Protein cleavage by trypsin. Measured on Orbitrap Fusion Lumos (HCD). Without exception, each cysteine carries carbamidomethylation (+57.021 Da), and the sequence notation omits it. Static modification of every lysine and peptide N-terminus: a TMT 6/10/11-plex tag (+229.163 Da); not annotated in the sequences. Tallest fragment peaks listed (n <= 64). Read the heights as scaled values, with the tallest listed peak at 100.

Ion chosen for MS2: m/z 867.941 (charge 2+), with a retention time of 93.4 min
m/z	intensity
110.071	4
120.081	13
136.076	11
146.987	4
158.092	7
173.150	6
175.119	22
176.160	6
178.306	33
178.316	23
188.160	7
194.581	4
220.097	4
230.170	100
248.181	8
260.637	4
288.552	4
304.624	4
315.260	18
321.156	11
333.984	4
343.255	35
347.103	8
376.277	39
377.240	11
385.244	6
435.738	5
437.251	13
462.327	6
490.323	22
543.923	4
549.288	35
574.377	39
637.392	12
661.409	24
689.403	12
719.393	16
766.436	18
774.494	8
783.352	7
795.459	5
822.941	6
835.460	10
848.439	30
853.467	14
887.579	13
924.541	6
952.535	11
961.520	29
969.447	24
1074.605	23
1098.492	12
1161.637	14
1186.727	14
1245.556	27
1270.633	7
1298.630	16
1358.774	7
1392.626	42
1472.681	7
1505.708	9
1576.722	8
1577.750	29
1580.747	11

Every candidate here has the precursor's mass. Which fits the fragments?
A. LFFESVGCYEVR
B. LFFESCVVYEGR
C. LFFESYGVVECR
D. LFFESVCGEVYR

The answer is D. In terms of matched b and y ions, the counts are 12 for A, 10 for B, 10 for C and 14 for D.

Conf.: 0.99
Explained peaks:
| m/z | ion |
|---|---|
| 175.119 | y1 |
| 437.251 | y3 |
| 783.352 | y6 |
| 969.447 | y8 |
| 1098.492 | y9 |
| 1245.556 | y10 |
| 1392.626 | y11 |
| 343.255 | b1 |
| 490.323 | b2 |
| 637.392 | b3 |
| 766.436 | b4 |
| 853.467 | b5 |
| 952.535 | b6 |
| 1298.630 | b9 |
| 158.092 | y1-NH3 |
| 321.156 | y2-NH3 |
| 835.460 | b5-H2O |
| 315.260 | a1 |
| 462.327 | a2 |
| 924.541 | a6 |
| 1270.633 | a9 |
| 347.103 | CGE internal |
| 120.081 | immonium F |
| 136.076 | immonium Y |
| 230.170 | whole tag |
Probably mixed in: FGDGLELLSPTK (2+), giving y1 376.277, b3 549.288, y3 574.377, y4 661.409, b5 719.393, y5 774.494, b6 848.439, y6 887.579, b7 961.520, b8 1074.605, b9 1161.637, y9 1186.727, y11 1358.774